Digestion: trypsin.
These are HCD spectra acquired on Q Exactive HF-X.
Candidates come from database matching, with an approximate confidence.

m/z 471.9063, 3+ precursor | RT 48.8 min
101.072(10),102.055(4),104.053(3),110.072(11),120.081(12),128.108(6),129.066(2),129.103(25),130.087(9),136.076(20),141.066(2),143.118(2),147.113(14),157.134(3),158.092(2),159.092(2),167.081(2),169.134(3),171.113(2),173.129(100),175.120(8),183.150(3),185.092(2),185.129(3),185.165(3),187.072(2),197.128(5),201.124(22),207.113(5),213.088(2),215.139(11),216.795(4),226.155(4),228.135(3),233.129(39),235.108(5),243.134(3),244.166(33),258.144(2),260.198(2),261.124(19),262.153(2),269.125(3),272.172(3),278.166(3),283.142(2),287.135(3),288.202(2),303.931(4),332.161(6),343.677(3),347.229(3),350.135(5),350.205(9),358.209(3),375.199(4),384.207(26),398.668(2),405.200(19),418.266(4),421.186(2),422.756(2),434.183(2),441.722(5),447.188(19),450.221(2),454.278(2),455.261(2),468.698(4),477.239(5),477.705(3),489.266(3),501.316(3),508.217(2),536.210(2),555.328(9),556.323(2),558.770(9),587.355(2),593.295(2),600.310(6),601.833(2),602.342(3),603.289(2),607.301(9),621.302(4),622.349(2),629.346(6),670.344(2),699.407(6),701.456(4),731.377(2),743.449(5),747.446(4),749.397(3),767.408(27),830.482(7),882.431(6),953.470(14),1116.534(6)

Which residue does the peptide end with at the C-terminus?
That is lysine (K).

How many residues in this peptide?
13 residues in total.

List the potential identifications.
TVPYADPDHASLK [99%]

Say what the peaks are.
110.072: imm H; 129.103: y1-H2O+; 130.087: y1-NH3+; 136.076: imm Y; 147.113: y1+; 169.134: internal-VP-CO; 173.129: a2+; 185.092: internal-DP-CO; 187.072: internal-AD; 197.128: internal-VP; 201.124: b2+; 207.113: internal-YA-CO; 213.088: internal-DP; 233.129: internal-PY-CO; 235.108: internal-YA; 260.198: y2+; 261.124: internal-PY; 278.166: y5++; 332.161: internal-PYA; 347.229: y3+; 350.135: internal-YAD; 375.199: y7-H2O++; 384.207: y7++; 405.200: y11+++; 418.266: y4+; 421.186: internal-PDHA; 441.722: y8++; 447.188: internal-PYAD; 477.239: y9++; 508.217: internal-PDHAS; 555.328: y5+; 558.770: y10++; 607.301: y11++; 621.302: internal-PDHASL; 749.397: y7-H2O+; 767.408: y7+; 882.431: y8+; 953.470: y9+; 1116.534: y10+